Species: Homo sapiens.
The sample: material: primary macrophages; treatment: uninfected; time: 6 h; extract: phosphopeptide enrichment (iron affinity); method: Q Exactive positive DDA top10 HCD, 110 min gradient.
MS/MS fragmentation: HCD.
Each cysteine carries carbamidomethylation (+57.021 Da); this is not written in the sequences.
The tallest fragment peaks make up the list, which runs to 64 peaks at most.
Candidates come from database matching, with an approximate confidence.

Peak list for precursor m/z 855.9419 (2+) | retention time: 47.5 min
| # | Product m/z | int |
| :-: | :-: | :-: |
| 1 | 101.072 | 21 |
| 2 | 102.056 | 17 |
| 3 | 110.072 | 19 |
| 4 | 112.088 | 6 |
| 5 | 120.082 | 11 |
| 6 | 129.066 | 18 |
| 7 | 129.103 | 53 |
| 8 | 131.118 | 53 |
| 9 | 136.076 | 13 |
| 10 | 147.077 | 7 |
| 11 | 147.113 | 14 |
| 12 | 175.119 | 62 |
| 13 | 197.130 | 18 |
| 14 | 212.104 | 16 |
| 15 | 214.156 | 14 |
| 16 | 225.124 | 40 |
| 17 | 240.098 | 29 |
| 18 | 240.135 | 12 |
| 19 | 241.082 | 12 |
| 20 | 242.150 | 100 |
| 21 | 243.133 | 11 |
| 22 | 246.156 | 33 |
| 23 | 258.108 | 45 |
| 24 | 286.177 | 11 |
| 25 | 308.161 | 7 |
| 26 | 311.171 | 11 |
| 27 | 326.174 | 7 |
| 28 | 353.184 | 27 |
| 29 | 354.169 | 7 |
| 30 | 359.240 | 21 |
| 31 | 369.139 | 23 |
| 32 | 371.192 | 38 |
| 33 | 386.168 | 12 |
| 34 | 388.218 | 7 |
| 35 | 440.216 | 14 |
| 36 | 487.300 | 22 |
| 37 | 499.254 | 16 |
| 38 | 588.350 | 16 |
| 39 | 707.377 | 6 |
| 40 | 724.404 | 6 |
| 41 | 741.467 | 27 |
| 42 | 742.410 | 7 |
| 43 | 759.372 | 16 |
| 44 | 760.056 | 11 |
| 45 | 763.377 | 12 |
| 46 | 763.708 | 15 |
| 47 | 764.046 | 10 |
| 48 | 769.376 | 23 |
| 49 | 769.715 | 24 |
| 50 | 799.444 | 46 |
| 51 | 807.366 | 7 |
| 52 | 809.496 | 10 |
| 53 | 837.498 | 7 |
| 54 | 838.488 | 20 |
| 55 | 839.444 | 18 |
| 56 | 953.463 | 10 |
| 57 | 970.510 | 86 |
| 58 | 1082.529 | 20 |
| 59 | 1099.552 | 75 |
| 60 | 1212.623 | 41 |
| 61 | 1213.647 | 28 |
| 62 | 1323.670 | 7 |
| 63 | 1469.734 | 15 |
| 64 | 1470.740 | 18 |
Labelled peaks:
242.150 b(2)
970.510 y(9)
1099.552 y(10)
175.119 y(1)
799.444 y(7)
258.108 int QE
1212.623 y(11)
225.124 b(2)-NH3
371.192 b(3)
246.156 y(2)
240.098 int QE-H2O
353.184 b(3)-H2O
487.300 y(4)
359.240 y(3)
101.072 immonium Q
1082.529 y(10)-NH3
839.444 y(8)-NH3
1470.740 y(13) isotope
102.056 immonium E
212.104 int PN
588.350 y(5)
499.254 b(4)
1469.734 y(13)
214.156 a(2)
386.168 int QEQ
243.133 int LE
1323.670 y(12)-NH3
354.169 b(3)-NH3
112.088 immonium R-NH3
First choice: LQEQLENGPNTQLAR - secure
Modified residues: none; Formula: C71H119N23O26; Calculated mass: 1709.8697 Da; Share of listed intensity explained: 62%; Bond coverage: 11 of 14; Protein: Ribosome-binding protein 1 (RRBP1, Q9P2E9); Residues: 783-797; Taxon: Homo sapiens; Neutral mass: 1709.869 Da